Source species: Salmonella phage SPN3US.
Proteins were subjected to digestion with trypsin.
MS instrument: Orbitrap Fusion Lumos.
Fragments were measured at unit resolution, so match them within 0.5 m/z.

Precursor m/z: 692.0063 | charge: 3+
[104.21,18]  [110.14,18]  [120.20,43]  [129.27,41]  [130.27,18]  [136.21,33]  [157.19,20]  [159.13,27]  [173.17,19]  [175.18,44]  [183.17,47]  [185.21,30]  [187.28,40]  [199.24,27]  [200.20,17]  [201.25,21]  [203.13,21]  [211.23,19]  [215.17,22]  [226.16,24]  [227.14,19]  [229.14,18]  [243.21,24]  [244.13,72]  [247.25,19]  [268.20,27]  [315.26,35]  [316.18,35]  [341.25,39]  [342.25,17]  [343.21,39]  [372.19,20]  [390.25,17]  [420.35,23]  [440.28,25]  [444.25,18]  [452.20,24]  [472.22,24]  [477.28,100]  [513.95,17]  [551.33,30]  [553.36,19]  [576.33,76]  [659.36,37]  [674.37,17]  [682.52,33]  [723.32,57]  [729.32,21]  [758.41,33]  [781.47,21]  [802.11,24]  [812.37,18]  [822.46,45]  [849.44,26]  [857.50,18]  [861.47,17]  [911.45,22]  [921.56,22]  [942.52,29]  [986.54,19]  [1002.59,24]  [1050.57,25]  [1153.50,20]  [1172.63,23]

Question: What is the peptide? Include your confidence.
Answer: DAGVEPQDVLEVVM(ox)VGGSTR - confident

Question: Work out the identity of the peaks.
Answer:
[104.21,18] [none]  [110.14,18] [none]  [120.20,43] [none]  [129.27,41] [none]  [130.27,18] [none]  [136.21,33] [none]  [157.19,20] [y1-H2O]  [159.13,27] [a2]  [173.17,19] [none]  [175.18,44] [y1]  [183.17,47] [none]  [185.21,30] [none]  [187.28,40] [none]  [199.24,27] [none]  [200.20,17] [none]  [201.25,21] [none]  [203.13,21] [none]  [211.23,19] [none]  [215.17,22] [none]  [226.16,24] [b3-H2O]  [227.14,19] [none]  [229.14,18] [none]  [243.21,24] [none]  [244.13,72] [b3]  [247.25,19] [none]  [268.20,27] [none]  [315.26,35] [none]  [316.18,35] [none]  [341.25,39] [none]  [342.25,17] [none]  [343.21,39] [b4]  [372.19,20] [none]  [390.25,17] [none]  [420.35,23] [y4]  [440.28,25] [none]  [444.25,18] [a5]  [452.20,24] [none]  [472.22,24] [b5]  [477.28,100] [y5]  [513.95,17] [none]  [551.33,30] [b6-H2O]  [553.36,19] [none]  [576.33,76] [y6]  [659.36,37] [none]  [674.37,17] [none]  [682.52,33] [none]  [723.32,57] [y7]  [729.32,21] [none]  [758.41,33] [none]  [781.47,21] [none]  [802.11,24] [y15++]  [812.37,18] [b8]  [822.46,45] [y8]  [849.44,26] [none]  [857.50,18] [y16-H2O++]  [861.47,17] [none]  [911.45,22] [b9]  [921.56,22] [y9]  [942.52,29] [none]  [986.54,19] [none]  [1002.59,24] [none]  [1050.57,25] [y10]  [1153.50,20] [b11]  [1172.63,23] [none]